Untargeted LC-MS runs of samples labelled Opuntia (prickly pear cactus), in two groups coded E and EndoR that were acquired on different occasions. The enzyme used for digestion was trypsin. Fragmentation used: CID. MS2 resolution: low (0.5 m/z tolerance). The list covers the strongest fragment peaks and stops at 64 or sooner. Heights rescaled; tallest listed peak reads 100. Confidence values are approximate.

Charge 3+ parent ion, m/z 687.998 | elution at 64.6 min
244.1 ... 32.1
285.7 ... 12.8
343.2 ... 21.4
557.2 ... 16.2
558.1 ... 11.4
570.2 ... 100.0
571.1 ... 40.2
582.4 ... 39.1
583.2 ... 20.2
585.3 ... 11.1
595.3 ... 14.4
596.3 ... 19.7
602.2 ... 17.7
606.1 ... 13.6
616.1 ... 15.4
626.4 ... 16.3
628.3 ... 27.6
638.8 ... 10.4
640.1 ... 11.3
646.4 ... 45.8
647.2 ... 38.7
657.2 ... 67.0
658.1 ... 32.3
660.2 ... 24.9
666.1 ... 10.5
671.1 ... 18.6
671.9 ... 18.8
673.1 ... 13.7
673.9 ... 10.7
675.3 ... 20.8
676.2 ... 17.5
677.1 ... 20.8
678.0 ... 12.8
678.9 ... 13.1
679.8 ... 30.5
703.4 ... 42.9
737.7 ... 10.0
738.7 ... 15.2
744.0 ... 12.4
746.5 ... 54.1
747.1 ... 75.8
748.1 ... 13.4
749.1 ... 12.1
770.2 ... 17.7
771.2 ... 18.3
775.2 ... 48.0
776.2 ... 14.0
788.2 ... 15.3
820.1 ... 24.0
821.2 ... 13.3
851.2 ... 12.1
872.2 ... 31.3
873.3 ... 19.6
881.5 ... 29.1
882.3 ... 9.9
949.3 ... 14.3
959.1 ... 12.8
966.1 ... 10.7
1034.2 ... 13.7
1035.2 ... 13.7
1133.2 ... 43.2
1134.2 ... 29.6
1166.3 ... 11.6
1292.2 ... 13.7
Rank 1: NWWEGAQYQELSPVQAR 99%
Chemical formula: C93H132N26O28
Calculated mass: 2060.9704 Da
Matched intensity: 46%
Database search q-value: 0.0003
Order not shown by the fragments: N1-W2, G5-A6, P13-R17
Explained peaks: 244.1 -> b3 2+, 285.7 -> y5 2+, 570.2 -> y5, 571.1 -> y5 iso1, 582.4 -> b9 2+, 616.1 -> b4, 646.4 -> b10 2+, 657.2 -> y6, 658.1 -> y6 iso1, 660.2 -> y11 2+, 703.4 -> b11 2+, 737.7 -> b12-H2O 2+, 744.0 -> b6, 747.1 -> b12 2+, 770.2 -> y7, 788.2 -> y14 2+, 872.2 -> b7, 873.3 -> b7 iso1, 881.5 -> y15 2+, 1035.2 -> b8, 1292.2 -> b10